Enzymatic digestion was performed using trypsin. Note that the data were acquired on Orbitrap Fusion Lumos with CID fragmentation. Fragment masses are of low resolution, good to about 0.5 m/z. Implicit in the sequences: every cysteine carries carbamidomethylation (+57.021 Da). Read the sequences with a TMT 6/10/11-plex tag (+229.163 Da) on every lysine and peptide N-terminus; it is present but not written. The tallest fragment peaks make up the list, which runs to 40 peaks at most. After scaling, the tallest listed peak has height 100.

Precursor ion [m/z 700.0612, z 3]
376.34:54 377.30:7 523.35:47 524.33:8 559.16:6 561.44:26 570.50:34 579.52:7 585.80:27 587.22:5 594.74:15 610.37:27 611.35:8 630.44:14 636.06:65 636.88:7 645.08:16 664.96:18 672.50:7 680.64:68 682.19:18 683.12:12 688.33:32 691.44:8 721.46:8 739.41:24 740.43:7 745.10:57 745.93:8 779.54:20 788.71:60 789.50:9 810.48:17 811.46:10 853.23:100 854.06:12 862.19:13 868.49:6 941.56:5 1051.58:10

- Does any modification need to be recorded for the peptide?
  No, there is none to report.

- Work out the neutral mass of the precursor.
  2097.162 Da, which is the difference m/z − 1.00728 multiplied by 3.

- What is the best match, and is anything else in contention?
  LPLMALSTTMAESFK (99%)

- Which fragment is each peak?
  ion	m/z
y1	376.34
y2	523.35
y3	610.37
y4	739.41
y5	810.48
y6	941.56
y10^2	672.50
b6	868.49
b9^2	579.52
b10^2	645.08
b11^2	680.64
b12^2	745.10
b13^2	788.71
b14^2	862.19
y4-H2O	721.46
b9-H2O^2	570.50
b10-H2O^2	636.06
b13-H2O^2	779.54
b14-H2O^2	853.23
y1 M+1	377.30
y2 M+1	524.33
y3 M+1	611.35
y4 M+1	740.43
y5 M+1	811.46

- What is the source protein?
  Bargin (BARGIN, Q6ZT62), residues 80 to 94; the same sequence is also encoded elsewhere (other genes: 1).

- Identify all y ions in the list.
  y1, y2, y3, y4, y5, y6 and y10.

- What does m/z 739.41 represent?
  The identity of the m/z 739.41 peak is y4: the last 4 residues (ESFK), charge 1+.